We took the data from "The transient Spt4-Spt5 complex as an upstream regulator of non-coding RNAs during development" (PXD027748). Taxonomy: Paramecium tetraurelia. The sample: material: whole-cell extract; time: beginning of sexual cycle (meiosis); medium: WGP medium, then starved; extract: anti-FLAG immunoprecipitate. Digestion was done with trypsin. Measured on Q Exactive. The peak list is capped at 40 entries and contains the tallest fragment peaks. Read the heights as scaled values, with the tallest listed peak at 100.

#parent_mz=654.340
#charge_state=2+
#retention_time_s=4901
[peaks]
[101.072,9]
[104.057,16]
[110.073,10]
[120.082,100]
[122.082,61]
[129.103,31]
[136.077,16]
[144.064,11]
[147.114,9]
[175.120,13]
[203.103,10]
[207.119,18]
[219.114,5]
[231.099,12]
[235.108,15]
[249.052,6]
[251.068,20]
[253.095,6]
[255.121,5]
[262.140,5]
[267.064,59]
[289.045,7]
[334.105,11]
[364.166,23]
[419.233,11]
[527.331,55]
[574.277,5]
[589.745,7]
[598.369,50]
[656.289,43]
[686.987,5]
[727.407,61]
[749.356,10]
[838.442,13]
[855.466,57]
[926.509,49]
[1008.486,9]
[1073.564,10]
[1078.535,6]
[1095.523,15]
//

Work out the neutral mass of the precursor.
Neutral mass = 2 × (m/z − 1.00728) = 1306.665 Da.

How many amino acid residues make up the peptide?
12 amino acid residues.

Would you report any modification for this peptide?
No, there is none to report.

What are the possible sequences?
FSFAQEAPAIAR
Reliability: near certain
Competing matches: none close

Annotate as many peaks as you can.
175.120 is y1 | 527.331 is y5 | 598.369 is y6 | 727.407 is y7 | 855.466 is y8 | 926.509 is y9 | 235.108 is b2 | 838.442 is y8-NH3 | 419.233 is y8-H2O²⁺ | 364.166 is b3-H2O | 219.114 is internal FA | 101.072 is imm(Q) | 120.082 is imm(F)

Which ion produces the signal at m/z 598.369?
m/z 598.369 is assigned as y6, that is, the last 6 residues (APAIAR), charge 1+.

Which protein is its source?
Uncharacterized protein (GSPATT00005249001, A0BPN2), residues 108 to 119.